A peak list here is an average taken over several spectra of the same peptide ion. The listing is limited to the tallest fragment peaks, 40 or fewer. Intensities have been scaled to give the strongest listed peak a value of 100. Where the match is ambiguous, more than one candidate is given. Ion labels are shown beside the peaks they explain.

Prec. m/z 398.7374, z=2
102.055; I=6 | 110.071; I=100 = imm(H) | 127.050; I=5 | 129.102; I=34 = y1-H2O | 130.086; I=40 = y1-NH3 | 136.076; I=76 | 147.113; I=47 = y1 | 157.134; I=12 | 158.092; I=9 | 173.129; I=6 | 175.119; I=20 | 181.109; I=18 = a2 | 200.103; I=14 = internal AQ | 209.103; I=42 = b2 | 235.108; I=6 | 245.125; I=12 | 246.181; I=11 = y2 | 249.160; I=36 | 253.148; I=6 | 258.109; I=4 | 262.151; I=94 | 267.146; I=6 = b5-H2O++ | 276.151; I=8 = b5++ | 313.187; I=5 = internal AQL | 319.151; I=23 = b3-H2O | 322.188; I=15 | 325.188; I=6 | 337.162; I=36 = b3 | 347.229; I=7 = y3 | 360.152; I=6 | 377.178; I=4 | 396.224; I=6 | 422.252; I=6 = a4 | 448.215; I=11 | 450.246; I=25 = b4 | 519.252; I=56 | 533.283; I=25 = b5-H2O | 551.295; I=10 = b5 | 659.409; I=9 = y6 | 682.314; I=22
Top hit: HAQLTVK (99%)
Modified residues: none
Elemental formula: C35H61N11O10
Monoisotopic mass: 795.4603 Da
Intensity explained: 53%
Bond coverage: 6 of 6
Source protein: Putative beta-xylosidase (yagH, P77713)
Protein's organism: Escherichia coli

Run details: Sample organism: Escherichia coli. Fragmentation: HCD.